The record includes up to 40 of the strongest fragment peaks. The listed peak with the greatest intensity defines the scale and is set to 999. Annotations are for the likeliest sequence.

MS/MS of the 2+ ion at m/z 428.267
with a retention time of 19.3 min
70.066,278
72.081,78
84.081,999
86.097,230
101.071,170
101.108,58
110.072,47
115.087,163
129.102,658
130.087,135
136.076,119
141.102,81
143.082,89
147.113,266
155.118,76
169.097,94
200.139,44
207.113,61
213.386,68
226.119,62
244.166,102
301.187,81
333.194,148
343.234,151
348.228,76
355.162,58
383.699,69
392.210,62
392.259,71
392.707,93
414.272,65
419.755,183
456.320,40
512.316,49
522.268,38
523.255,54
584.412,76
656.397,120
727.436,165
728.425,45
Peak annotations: y1 at 147.113; y2 at 244.166; y3 at 301.187; y4 at 414.272; y6 at 656.397; y7 at 727.436; b2 at 200.139; y1-H2O at 129.102; y1-NH3 at 130.087; a1 at 101.108; parent-NH3(2+) at 419.755; immonium P at 70.066; immonium K-NH3 at 84.081; immonium L/I at 86.097
Call: KALEIGPK
Match confidence: 99%
Competing matches: -
Modified residues: none
Chemical formula: C39H70N10O11
Explained intensity: 61%
Bond coverage: 6 of 7
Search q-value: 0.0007
Order not fixed by the main ion series: L3-E4

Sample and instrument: Species sampled: Maribacter sp. MAR_2009_72. Proteolysis: trypsin. Instrument used: Q Exactive HF. Fragmentation used: HCD.